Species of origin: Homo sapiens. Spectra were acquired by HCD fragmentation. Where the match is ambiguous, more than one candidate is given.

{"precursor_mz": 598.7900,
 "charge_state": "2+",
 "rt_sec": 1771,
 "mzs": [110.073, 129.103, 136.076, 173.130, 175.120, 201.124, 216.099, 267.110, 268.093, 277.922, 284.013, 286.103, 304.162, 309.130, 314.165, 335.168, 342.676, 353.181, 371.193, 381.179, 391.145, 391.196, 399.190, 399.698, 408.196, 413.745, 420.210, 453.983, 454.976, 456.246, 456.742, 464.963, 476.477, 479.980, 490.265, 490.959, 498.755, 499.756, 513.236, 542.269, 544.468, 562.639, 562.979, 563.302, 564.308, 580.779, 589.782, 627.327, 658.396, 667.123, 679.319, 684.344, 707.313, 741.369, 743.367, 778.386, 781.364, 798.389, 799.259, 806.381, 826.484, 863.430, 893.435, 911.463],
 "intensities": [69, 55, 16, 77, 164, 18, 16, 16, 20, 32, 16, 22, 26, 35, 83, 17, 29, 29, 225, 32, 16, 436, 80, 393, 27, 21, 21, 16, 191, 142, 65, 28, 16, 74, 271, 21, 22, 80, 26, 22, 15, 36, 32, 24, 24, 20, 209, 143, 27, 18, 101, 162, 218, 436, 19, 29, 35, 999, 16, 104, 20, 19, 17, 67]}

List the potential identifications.
[-17.0265]-QSSLGGGHVSER
Assignment confidence: almost certain

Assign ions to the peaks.
110.073 H immonium, 173.130 int(SL-CO), 175.120 y1, 201.124 int(SL), 268.093 b3-H2O, 286.103 b3, 304.162 y2, 309.130 int(GGGH), 342.676 y6++, 371.193 y7++, 381.179 b4-H2O, 391.196 y3, 399.190 b4, 399.698 y8++, 456.246 y9++, 490.265 y4, 499.756 y10++, 513.236 b6, 589.782 prec-H2O++, 627.327 y5, 679.319 a8, 684.344 y6, 707.313 b8, 741.369 y7, 778.386 a9, 781.364 y8-NH3, 798.389 y8, 806.381 b9, 911.463 y9

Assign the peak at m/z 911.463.
Peak at m/z 911.463, assigned y9: the last 9 residues (LGGGHVSER), charge 1+.

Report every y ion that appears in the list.
y1, y2, y3, y4, y5, y6, y7, y8, y9 and y10.

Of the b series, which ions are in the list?
b3, b4, b6, b8 and b9.

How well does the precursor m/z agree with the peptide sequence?
The error is +6.1 ppm, given a calculated m/z of 598.7864.